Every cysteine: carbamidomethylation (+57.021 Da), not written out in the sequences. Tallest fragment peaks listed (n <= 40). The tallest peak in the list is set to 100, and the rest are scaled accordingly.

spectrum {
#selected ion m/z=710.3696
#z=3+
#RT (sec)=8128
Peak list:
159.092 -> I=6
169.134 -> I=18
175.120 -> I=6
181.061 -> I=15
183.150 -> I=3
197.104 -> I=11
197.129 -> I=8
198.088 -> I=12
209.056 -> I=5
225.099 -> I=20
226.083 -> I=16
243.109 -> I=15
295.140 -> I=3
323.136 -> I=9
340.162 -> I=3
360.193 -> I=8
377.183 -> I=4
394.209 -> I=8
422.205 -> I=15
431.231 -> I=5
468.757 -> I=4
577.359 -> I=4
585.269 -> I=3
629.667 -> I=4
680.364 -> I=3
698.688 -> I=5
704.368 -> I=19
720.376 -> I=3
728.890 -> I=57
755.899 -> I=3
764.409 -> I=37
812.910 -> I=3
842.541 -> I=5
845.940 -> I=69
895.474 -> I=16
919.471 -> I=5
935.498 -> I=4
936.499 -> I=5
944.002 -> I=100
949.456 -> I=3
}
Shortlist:
1. QNPVYAPLYFPEELHRR (99%)
Mods: none
Molecular formula: C99H145N27O26
Intensity explained: 83%
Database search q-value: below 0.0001
Source protein: Heme oxygenase 1 (Hmox1, P14901)
Position in protein: 70-86
Organism: Mus musculus
Precursor neutral mass: 2128.087 Da
Order not shown by the fragments: Q1-N2, L8-F10, P11-R16
Fragment matches: 169.13: int. PV-CO; 175.12: y1; 197.13: int. PV; 225.10: b2-H2O; 226.08: b2-NH3; 243.11: b2; 323.14: b3-NH3; 340.16: b3; 360.19: int. PVY; 422.21: b4-NH3; 431.23: int. PVYA; 468.76: y7 2+; 585.27: b5-NH3; 629.67: y15 3+; 680.36: y10 2+; 704.37: p-H2O 3+; 720.38: y11-NH3 2+; 728.89: y11 2+; 755.90: y12-NH3 2+; 764.41: y12 2+; 845.94: y13 2+; 895.47: y14 2+; 919.47: y7-NH3; 936.50: y7; 944.00: y15 2+

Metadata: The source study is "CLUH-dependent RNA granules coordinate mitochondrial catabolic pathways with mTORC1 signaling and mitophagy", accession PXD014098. Organism of origin: Mus musculus. The sample: material: primary hepatocytes; genotype: liver-specific Cluh knockout. The proteins underwent trypsin digestion. Fragment spectra were generated by HCD and measured on Q Exactive.